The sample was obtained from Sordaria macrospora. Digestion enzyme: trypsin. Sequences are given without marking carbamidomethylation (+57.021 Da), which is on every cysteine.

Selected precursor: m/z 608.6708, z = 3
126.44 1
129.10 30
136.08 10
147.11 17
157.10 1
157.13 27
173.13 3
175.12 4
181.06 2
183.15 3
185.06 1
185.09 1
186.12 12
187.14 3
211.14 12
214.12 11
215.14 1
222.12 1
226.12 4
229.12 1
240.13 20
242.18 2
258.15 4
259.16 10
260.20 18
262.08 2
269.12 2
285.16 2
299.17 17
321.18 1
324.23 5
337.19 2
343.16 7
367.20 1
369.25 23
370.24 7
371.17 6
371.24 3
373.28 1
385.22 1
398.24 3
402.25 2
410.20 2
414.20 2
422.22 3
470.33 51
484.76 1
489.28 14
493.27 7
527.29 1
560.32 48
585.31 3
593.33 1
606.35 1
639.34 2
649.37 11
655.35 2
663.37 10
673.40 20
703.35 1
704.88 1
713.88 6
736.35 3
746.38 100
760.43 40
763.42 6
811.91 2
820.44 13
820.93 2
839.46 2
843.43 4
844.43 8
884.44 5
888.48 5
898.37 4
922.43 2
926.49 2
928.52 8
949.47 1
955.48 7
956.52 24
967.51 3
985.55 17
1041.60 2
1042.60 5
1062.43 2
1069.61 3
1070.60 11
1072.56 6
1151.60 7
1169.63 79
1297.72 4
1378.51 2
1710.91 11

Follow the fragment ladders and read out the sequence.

Precursor: m/z 608.6708; charge: 3+; neutral mass: 1822.991 Da.

y ions: C-terminus first, starting mass water plus a proton (19.018):
y1 175.12: +156.10 = R
y3 402.25: +227.13 = a gap that fits A + R, or L/I + N, or Q + V (order open)
y4 489.28: +87.03 = S
y5 560.32: +71.04 = A
y6 673.40: +113.08 = L/I
y7 760.43: +87.03 = S
y8 888.48: +128.05 = Q
y9 985.55: +97.07 = P
y10 1072.56: +87.01 = S
y11 1169.63: +97.07 = P
y12 1297.72: +128.09 = K
y 1710.91: +413.19 = a gap, left open
Last y -> MH+ (whole peptide): 113.09 = L/I

b series read N-terminus first; origin at a proton (1.007):
b 299.17: +298.16 = a gap, left open
b 398.24: +99.07 = V
b 527.29: +129.05 = E
b 839.46: +312.17 = a gap, left open
b 1151.60: +312.14 = a gap, left open

Across the two ladders, b 299.17 to the complement of y 1710.91: 185.07 = a gap that fits A + N, or G + Q (order open)

Reading, N- to C-terminus: L[gap 185.07]VEKPSPQSLAS[gap 227.13]R (unresolved stretches are given as masses). Read L as L or I.

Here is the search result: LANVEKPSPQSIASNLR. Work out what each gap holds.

185.07: AN, 185.080 by calculation
227.13: NL, 227.127 by calculation
Whole peptide: calculated 1822.990 Da, measured 1822.991.

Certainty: confident, 99%
Interpreted peaks:
int(PS-28) 157.10
a2 157.13
y1 175.12
int(PS) 185.09
int(NV-28) 186.12
int(NV) 214.12
int(PQ) 226.12
int(VE) 229.12
int(EK-18) 240.13
int(EK) 258.15
int(ANV) 285.16
b3 299.17
int(NVE) 343.16
a4 370.24
y3-17 385.22
b4 398.24
y3 402.25
int(PSPQ) 410.20
int(ANVE) 414.20
y9-17(2+) 484.76
y4 489.28
y9(2+) 493.27
b5 527.29
y5 560.32
y11(2+) 585.31
y12(2+) 649.37
y6 673.40
y13-18(2+) 704.88
y13(2+) 713.88
y7 760.43
y14(2+) 763.42
y15-17(2+) 811.91
y15(2+) 820.44
b8 839.46
y8 888.48
y9 985.55
y10 1072.56
b11 1151.60
y11 1169.63
y12 1297.72
y16 1710.91